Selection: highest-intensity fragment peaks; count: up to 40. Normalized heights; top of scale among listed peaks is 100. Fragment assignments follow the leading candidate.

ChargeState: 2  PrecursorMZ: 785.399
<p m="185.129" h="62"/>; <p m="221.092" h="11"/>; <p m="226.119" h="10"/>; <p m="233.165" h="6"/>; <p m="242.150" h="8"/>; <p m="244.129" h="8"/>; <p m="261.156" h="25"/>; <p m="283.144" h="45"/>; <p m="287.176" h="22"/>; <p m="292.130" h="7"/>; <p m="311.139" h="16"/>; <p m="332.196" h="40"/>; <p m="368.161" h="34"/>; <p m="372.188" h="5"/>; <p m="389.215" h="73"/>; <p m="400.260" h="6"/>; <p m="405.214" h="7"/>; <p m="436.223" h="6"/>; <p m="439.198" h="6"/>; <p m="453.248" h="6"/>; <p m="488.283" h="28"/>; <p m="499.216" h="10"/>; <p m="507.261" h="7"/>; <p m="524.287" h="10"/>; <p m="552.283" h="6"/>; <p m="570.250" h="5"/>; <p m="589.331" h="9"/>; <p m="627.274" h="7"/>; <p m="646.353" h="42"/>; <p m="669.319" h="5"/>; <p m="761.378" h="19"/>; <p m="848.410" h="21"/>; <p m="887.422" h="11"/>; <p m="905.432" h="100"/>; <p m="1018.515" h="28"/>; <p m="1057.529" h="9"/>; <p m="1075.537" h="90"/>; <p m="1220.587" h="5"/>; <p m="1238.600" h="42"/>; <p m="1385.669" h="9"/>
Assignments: 261.156 -> y2 | 389.215 -> y4 | 488.283 -> y5 | 589.331 -> y6 | 646.353 -> y7 | 761.378 -> y8 | 848.410 -> y9 | 905.432 -> y10 | 1018.515 -> y11 | 1075.537 -> y12 | 1385.669 -> y14 | 185.129 -> b2 | 332.196 -> b3 | 552.283 -> b5 | 1238.600 -> b13 | 244.129 -> y2-NH3 | 372.188 -> y4-NH3 | 887.422 -> y10-H2O | 1057.529 -> y12-H2O | 1220.587 -> b13-H2O | 524.287 -> a5 | 221.092 -> int. YG | 283.144 -> int. FY-CO | 311.139 -> int. FY | 368.161 -> int. FYG
Candidates:
1. ALFYGLGSDGTVGANK (prob. 0.99)
Calculated mass: 1568.7835 Da | Intensity explained: 86% | Cleavages seen: 13 of 15 | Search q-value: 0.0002 | Protein: Pyruvate flavodoxin/ferrodoxin oxidoreductase (nifJ, Q8KC02) | Location: 425-440 | Species: Chlorobaculum tepidum | Precursor neutral mass: 1568.783 Da | Residues the ladder does not order: A1-L2, N15-K16

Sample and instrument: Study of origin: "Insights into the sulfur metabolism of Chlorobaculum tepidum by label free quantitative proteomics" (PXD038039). Sample organism: Chlorobaculum tepidum TLS. The sample: material: extracellular sulfur globules; time: 40 hours post incubation. enzyme=trypsin. Fragmented by HCD.